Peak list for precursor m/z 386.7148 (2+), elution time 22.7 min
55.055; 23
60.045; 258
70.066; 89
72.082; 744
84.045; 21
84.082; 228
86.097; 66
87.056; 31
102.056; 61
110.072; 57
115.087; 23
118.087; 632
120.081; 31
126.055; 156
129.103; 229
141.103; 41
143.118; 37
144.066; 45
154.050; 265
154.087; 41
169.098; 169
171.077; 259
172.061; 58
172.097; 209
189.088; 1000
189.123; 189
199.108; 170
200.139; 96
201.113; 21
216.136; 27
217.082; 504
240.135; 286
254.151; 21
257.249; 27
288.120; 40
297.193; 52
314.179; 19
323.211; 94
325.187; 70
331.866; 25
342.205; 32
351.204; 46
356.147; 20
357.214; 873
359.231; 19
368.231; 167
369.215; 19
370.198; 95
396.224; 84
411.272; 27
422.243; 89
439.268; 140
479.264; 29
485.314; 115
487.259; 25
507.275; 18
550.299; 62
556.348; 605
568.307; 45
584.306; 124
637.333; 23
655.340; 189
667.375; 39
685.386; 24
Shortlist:
#1 SEAKPAAV	99%
PTMs: none | Elemental formula: C33H57N9O12 | Error: +3.1 ppm | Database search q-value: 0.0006 | Taxon: Homo sapiens | Neutral mass: 771.415 Da | Order not fixed by the main ion series: P5-A6
Peak annotations: 118.087 (y1); 189.123 (y2); 357.214 (y4); 485.314 (y5); 556.348 (y6); 685.386 (y7); 217.082 (b2); 288.120 (b3); 584.306 (b6); 655.340 (b7); 667.375 (y7-H2O); 637.333 (b7-H2O); 60.045 (a1); 189.088 (a2); 141.103 (int PA-CO); 169.098 (int PA); 200.139 (int AK); 240.135 (int PAA); 297.193 (int AKP); 368.231 (int AKPA); 70.066 (imm P); 72.082 (imm V); 84.045 (imm E-H2O); 84.082 (imm K-NH3); 102.056 (imm E)

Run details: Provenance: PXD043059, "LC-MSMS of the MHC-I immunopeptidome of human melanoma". Organism(s): Homo sapiens. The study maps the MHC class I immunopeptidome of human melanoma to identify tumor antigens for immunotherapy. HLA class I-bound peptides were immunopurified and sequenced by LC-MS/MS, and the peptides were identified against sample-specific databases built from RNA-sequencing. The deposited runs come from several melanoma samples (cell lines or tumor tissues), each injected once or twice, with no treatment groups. The sample: extract: MHC class I immunoprecipitated peptides. These are peptides measured without any protease digest. Instrument: orbitrap.